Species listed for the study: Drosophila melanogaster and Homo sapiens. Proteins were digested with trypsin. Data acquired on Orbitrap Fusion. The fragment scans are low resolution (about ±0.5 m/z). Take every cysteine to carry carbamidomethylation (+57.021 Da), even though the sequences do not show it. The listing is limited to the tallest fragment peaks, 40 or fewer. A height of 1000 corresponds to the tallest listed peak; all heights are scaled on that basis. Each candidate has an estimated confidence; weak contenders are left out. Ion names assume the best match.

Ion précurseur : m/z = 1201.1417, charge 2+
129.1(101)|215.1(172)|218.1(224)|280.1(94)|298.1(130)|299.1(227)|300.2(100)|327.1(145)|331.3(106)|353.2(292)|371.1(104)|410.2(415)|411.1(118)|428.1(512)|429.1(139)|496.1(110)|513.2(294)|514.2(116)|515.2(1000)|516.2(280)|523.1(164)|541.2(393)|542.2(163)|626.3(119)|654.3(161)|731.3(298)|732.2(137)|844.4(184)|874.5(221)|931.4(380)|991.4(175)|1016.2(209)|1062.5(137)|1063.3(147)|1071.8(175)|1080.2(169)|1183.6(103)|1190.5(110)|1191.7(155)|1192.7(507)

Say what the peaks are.
y1-H2O (129.1), a2 (215.1), y2 (218.1), y3 (331.3), b3-H2O (353.2), b3 (371.1), b4-H2O (410.2), b4 (428.1), b4 iso1 (429.1), a5 (513.2), y5 (515.2), y5 iso1 (516.2), b5 (541.2), b5 iso1 (542.2), a6 or y6-H2O (626.3), b6 (654.3), y7 (731.3), y7 iso1 (732.2), y8 (844.4), y16(2+) (874.5), y17(2+) (931.4), y9 (991.4), y19(2+) (1016.2), y10 (1062.5), y20(2+) (1080.2), a11 (1183.6), y11 (1190.5)

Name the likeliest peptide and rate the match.
EIQGIIGTYVHQAFISEPSLAK (prob. 99%)